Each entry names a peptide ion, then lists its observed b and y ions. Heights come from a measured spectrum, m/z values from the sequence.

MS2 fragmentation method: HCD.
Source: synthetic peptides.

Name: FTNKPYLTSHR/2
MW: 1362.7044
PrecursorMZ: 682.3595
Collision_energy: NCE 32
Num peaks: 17
175.119 7 y1
249.123 6 b2
312.178 2 y2
363.166 2 b3
399.210 2 y3
437.233 3 y7++
491.261 2 b4
500.258 5 y4
501.280 5 y8++
558.301 2 y9++
588.314 1 b5
608.825 3 y10++
613.342 4 y5
776.405 6 y6
873.458 100 y7
1001.553 5 y8
1115.596 6 y9

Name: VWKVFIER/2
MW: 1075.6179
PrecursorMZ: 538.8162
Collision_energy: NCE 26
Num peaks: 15
175.119 6 y1
286.155 44 b2
304.162 3 y2
396.242 42 y6++
414.250 9 b3
417.246 6 y3
489.282 45 y7++
513.318 17 b4
564.314 50 y4
660.387 3 b5
663.382 80 y5
773.471 1 b6
791.477 100 y6
902.513 1 b7
977.557 6 y7

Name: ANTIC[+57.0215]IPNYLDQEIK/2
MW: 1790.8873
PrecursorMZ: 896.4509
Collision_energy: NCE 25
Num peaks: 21
147.113 1 y1
186.087 4 b2
260.197 1 y2
287.135 15 b3
389.239 1 y3
400.219 5 b4
517.298 3 y4
560.250 8 b5
616.830 1 y10++
632.325 4 y5
673.334 7 b6
696.845 2 y11++
745.409 3 y6
753.387 3 y12++
803.911 1 y13++
908.472 2 y7
1022.515 3 y8
1119.568 100 y9
1232.652 15 y10
1392.683 41 y11
1505.767 4 y12

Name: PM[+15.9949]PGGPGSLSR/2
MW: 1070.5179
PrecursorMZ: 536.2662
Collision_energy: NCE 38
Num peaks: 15
175.119 11 y1
245.095 46 b2
262.151 2 y2
308.674 3 y6++
337.185 2 y7++
375.235 1 y3
414.222 14 y9++
462.267 2 y4
487.740 1 y10++
519.289 3 y5
616.341 8 y6
673.363 8 y7
730.384 13 y8
827.437 100 y9
974.472 1 y10

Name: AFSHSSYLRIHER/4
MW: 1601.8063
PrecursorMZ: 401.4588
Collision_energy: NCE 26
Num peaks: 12
175.119 58 y1
219.113 12 b2
412.248 12 y6++
433.230 64 y10+++
433.891 15 b11+++
462.241 86 y11+++
493.780 11 y7++
511.264 81 y12+++
537.296 22 y8++
580.812 100 y9++
649.342 28 y10++
692.858 15 y11++

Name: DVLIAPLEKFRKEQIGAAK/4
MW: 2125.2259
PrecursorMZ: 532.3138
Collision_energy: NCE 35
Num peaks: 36
147.113 8 y1
215.103 48 b2
218.150 5 y2
289.187 2 y3
328.187 11 b3
346.208 6 y4
358.701 1 y7++
383.224 1 y10+++
422.748 1 y8++
425.923 1 y11+++
441.271 1 b4
459.293 2 y5
468.937 1 y12+++
500.799 1 y9++
506.631 3 y13+++
512.308 1 b5
538.982 100 y14+++
556.654 3 b14+++
562.661 61 y15+++
574.333 4 y10++
587.351 2 y6
594.349 1 b15+++
600.356 10 y16+++
638.051 9 y17+++
638.380 17 y11++
641.880 1 b11++
702.902 13 y12++
716.394 1 y7
759.444 12 y13++
770.448 5 b13++
807.970 49 y14++
834.478 2 b14++
843.489 39 y15++
844.489 19 y8
900.031 4 y16++
1000.590 1 y9

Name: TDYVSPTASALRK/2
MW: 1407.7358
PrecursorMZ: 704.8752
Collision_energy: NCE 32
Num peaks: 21
147.113 1 y1
217.082 21 b2
303.214 2 y2
373.730 1 y7++
380.145 57 b3
416.298 2 y3
422.256 13 y8++
465.772 16 y9++
479.214 8 b4
487.335 3 y4
515.306 2 y10++
566.246 6 b5
574.367 7 y5
596.838 7 y11++
645.404 6 y6
654.351 2 y12++
746.452 8 y7
843.505 92 y8
930.537 100 y9
1029.605 24 y10
1192.668 6 y11